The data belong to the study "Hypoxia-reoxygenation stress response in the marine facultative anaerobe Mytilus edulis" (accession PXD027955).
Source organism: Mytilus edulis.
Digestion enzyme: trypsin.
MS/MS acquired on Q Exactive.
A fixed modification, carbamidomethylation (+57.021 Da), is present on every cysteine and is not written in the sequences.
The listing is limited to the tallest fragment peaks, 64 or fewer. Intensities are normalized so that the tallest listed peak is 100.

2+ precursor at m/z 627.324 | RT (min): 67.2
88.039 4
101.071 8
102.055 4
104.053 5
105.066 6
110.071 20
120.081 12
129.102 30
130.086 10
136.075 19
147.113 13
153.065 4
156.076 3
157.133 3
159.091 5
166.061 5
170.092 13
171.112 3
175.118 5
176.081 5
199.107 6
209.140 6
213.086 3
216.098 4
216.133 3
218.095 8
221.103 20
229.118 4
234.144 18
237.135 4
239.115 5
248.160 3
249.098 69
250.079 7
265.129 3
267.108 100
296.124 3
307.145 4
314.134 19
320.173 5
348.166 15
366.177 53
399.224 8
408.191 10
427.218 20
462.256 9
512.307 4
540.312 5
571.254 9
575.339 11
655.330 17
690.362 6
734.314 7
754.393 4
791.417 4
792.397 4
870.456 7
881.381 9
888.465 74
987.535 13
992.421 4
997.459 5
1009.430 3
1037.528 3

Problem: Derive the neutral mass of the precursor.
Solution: Evaluating 2 × (m/z − 1.00728) gives 1252.633 Da.

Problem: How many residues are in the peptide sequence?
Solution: 11 residues in total.

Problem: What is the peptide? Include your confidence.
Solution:
* EHVPTDLLDSK: almost certain

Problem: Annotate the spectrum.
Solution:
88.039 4 D immonium
101.071 8 none
102.055 4 a_1
104.053 5 none
105.066 6 none
110.071 20 H immonium
120.081 12 none
129.102 30 y_1-H2O
130.086 10 y_1-NH3
136.075 19 none
147.113 13 y_1
153.065 4 none
156.076 3 none
157.133 3 none
159.091 5 none
166.061 5 none
170.092 13 none
171.112 3 PT-CO internal
175.118 5 none
176.081 5 none
199.107 6 PT internal
209.140 6 HV-CO internal
213.086 3 none
216.098 4 none
216.133 3 y_2-H2O
218.095 8 none
221.103 20 none
229.118 4 DL internal
234.144 18 y_2
237.135 4 HV internal
239.115 5 a_2
248.160 3 none
249.098 69 b_2-H2O
250.079 7 none
265.129 3 none
267.108 100 b_2
296.124 3 PTD-H2O internal
307.145 4 none
314.134 19 PTD internal
320.173 5 none
348.166 15 b_3-H2O
366.177 53 b_3
399.224 8 none
408.191 10 none
427.218 20 PTDL internal
462.256 9 y_4
512.307 4 none
540.312 5 none
571.254 9 none
575.339 11 y_5
655.330 17 PTDLLD internal
690.362 6 y_6
734.314 7 none
754.393 4 none
791.417 4 y_7
792.397 4 none
870.456 7 y_8-H2O
881.381 9 none
888.465 74 y_8
987.535 13 y_9
992.421 4 none
997.459 5 none
1009.430 3 none
1037.528 3 none

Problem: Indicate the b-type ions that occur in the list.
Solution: b2 and b3.

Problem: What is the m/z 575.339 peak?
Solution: The signal at m/z 575.339 is annotated y_5: the last 5 residues (LLDSK), charge 1+.

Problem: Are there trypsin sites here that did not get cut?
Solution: None.

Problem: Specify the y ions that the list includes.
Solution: y1, y2, y4, y5, y6, y7, y8 and y9.